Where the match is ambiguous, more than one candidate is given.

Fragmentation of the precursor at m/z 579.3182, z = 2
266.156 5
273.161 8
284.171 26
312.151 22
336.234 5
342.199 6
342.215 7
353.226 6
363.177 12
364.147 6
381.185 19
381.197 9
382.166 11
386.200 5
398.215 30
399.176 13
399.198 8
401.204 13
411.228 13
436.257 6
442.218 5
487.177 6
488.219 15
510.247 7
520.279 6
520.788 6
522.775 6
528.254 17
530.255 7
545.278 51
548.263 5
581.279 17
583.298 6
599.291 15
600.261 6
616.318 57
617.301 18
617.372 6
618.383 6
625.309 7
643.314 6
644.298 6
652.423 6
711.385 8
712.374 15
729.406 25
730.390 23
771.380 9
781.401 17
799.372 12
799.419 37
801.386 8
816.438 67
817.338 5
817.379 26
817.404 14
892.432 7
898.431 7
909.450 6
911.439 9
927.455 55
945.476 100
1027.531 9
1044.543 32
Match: LVESLAFNHK (0.99)
PTMs: none
Share of listed intensity explained: 60%
Bonds covered: 8 of 9
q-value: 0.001
Precursor neutral mass: 1156.622 Da
Peak annotations:
266.156 5 ?
273.161 8 ?
284.171 26 y2
312.151 22 ?
336.234 5 ?
342.199 6 b3
342.215 7 ?
353.226 6 ?
363.177 12 ?
364.147 6 ?
381.185 19 y3-NH3
381.197 9 ?
382.166 11 ?
386.200 5 ?
398.215 30 y3
399.176 13 internal FNH
399.198 8 ?
401.204 13 internal ESLA
411.228 13 b4-H2O
436.257 6 ?
442.218 5 ?
487.177 6 ?
488.219 15 ?
510.247 7 ?
520.279 6 ?
520.788 6 ?
522.775 6 y9 2+
528.254 17 y4-NH3
530.255 7 ?
545.278 51 y4
548.263 5 ?
581.279 17 ?
583.298 6 ?
599.291 15 y5-NH3
600.261 6 ?
616.318 57 y5
617.301 18 ?
617.372 6 ?
618.383 6 ?
625.309 7 ?
643.314 6 ?
644.298 6 ?
652.423 6 ?
711.385 8 ?
712.374 15 y6-NH3
729.406 25 y6
730.390 23 ?
771.380 9 ?
781.401 17 ?
799.372 12 ?
799.419 37 y7-NH3
801.386 8 ?
816.438 67 y7
817.338 5 ?
817.379 26 ?
817.404 14 ?
892.432 7 ?
898.431 7 ?
909.450 6 ?
911.439 9 ?
927.455 55 y8-H2O
945.476 100 y8
1027.531 9 y9-NH3
1044.543 32 y9

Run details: Protease used: trypsin. For these measurements the instrument was timsTOF Pro.